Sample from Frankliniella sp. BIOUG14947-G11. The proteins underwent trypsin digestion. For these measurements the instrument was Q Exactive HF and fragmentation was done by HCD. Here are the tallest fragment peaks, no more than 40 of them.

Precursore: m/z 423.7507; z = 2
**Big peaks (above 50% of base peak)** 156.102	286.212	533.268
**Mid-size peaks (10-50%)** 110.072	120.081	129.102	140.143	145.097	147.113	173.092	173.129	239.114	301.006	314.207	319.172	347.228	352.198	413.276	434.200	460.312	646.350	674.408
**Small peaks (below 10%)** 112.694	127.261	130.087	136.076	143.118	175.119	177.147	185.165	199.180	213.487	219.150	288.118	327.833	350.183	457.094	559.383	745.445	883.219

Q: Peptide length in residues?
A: The peptide has 7 residues.

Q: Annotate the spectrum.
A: 147.113 [y1 +K] | 347.228 [y2 +K[Lactyl]] | 460.312 [y3 +I] | 559.383 [y4 +V] | 674.408 [y5 +D] | 745.445 [y6 +A] | 173.092 [b2 +TA] | 288.118 [b3 +D] | 129.102 [y1-H2O] | 130.087 [y1-NH3] | 145.097 [a2] | 413.276 [internal VIK[Lactyl]]

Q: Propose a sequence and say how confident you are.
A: TADVIK[Lactyl]K
Reliability: highly likely

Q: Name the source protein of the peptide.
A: Ferrochelatase (LOC113211879, A0A6J1SZC7, Frankliniella occidentalis), residues 93 to 99.

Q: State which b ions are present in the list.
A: b2 and b3.